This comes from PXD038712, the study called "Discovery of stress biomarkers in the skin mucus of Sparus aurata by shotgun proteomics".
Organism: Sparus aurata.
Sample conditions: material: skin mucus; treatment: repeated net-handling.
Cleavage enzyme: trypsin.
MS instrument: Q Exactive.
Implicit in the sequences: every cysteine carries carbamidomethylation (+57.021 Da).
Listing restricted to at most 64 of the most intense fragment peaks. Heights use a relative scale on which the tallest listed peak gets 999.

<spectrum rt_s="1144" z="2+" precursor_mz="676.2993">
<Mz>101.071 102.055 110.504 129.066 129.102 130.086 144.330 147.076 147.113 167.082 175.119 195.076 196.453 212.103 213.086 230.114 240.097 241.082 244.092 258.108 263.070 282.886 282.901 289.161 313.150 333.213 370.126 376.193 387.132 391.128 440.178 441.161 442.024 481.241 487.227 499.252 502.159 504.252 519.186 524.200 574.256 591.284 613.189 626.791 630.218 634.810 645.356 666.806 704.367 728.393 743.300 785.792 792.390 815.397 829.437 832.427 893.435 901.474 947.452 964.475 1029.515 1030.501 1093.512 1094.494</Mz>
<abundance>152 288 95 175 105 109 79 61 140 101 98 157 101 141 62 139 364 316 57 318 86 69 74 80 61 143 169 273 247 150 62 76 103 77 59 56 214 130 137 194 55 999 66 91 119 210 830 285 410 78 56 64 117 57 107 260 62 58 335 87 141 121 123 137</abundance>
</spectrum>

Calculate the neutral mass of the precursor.
1350.584 Da = 2 × (m/z − 1.00728).

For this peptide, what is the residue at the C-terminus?
It is arginine (R).

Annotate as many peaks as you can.
imm(Q) (101.071); a1 (102.055); y1 (175.119); a2 (230.114); b2-H2O (240.097); b2-NH3 (241.082); int DQ (244.092); b2 (258.108); int M(+15.99)D (263.070); y2 (289.161); y3 (376.193); b3-H2O (387.132); int QM(+15.99)D (391.128); y4-NH3 (487.227); b4-H2O (502.159); y4 (504.252); int QM(+15.99)DQ (519.186); y5-NH3 (574.256); y5 (591.284); b5-H2O (630.218); y6 (704.367); b6-H2O (743.300); y7-NH3 (815.397); y7 (832.427); y8 (947.452); y9 (1094.494)

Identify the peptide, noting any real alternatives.
EQM(+15.99)DQISQSNR [near certain]
Probable second peptide in the scan: QEEATM(+15.99)PSQSVK, charge 2, m/z 675.81; its peaks: y1 (147.113); y3 (333.213); y6 (645.356); y7 (792.390); y8 (893.435); y9 (964.475); y10 (1093.512)